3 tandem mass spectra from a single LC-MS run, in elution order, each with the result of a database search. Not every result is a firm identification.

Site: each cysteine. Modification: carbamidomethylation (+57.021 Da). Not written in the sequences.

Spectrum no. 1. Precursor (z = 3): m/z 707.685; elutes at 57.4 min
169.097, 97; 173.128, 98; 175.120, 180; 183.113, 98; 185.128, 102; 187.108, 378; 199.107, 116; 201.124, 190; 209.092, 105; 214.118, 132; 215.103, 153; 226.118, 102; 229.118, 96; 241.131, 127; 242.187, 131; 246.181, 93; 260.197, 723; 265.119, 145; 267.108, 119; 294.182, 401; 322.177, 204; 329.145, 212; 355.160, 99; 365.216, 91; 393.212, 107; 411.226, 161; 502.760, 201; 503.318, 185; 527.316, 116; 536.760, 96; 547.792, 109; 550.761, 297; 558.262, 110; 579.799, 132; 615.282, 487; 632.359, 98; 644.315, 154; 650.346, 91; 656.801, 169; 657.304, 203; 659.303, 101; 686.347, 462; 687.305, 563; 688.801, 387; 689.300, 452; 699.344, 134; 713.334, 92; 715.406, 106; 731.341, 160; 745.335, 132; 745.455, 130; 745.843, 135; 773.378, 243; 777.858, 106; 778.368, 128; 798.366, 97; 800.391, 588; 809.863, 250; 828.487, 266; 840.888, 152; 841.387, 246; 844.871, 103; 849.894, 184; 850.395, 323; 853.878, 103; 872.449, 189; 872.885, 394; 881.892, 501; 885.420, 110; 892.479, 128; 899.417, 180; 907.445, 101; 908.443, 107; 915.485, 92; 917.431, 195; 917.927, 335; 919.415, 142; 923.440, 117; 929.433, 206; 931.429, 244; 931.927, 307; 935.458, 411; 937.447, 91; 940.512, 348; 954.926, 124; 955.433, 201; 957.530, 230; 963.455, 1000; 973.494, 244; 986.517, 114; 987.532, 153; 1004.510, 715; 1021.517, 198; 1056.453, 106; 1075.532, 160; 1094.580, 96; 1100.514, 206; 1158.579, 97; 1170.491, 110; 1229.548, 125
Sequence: unidentified

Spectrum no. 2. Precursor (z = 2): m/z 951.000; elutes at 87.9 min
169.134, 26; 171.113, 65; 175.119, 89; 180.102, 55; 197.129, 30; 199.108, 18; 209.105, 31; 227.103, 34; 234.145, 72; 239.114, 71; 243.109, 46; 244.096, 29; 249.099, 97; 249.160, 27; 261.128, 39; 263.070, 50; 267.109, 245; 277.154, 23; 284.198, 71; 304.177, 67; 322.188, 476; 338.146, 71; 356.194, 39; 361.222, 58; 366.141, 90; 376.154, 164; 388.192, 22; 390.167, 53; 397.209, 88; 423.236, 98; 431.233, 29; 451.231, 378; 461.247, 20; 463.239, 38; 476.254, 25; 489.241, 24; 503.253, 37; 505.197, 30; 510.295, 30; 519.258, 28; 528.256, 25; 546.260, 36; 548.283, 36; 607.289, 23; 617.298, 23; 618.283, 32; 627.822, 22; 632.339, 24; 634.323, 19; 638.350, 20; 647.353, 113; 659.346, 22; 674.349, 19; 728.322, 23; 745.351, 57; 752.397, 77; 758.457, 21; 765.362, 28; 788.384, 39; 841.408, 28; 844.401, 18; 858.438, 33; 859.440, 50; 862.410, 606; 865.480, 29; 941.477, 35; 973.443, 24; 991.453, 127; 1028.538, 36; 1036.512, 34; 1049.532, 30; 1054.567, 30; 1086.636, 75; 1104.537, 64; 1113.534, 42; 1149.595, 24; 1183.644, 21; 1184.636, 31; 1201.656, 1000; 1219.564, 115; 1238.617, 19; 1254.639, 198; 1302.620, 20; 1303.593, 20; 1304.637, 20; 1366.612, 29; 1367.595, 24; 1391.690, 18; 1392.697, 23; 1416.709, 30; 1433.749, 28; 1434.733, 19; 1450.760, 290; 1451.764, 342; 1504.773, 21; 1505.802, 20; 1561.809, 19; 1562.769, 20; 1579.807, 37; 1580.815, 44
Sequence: PRAILMDLEPGTMDSVR
Match probability: 99%
Alternative assignments: none found
Molecular formula: C80H137N23O26S2
Intensity explained: 16%
Residues whose order the peaks leave open: P1-M6, G11-T12, M13-D14, S15-V16
Fragment ions: 175.12 y1, 361.22 y3, 607.29 y5, 765.36 y7, 844.40 y8-H2O, 862.41 y8, 973.44 y9-H2O, 991.45 y9, 1104.54 y10, 1219.56 y11

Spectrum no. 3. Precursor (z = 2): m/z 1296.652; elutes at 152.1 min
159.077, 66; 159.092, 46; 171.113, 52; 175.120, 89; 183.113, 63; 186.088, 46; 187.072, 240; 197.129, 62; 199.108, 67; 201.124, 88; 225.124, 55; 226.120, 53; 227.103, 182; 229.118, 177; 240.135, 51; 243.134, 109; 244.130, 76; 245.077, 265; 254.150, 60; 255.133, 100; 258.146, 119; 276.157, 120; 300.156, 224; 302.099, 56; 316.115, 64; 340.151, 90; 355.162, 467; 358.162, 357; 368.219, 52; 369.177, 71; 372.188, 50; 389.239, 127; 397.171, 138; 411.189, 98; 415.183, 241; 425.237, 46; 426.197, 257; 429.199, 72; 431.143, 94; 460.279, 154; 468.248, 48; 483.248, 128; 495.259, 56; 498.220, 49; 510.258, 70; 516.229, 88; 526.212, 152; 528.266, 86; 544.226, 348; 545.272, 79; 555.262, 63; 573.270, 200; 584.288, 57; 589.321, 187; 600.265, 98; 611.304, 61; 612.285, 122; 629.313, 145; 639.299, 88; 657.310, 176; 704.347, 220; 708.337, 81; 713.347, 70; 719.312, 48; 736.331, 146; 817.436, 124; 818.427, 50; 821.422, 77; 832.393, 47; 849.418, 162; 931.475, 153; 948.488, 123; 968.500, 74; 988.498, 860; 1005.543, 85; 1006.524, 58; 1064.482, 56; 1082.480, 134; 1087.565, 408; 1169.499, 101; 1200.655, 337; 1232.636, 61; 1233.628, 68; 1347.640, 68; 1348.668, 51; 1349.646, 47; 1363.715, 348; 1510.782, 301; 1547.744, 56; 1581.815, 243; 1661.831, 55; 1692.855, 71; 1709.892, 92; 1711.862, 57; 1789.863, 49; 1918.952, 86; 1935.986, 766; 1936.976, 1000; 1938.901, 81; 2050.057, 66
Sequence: unidentified

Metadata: Enzyme: trypsin. The mass spectrometer used for acquisition was Q Exactive.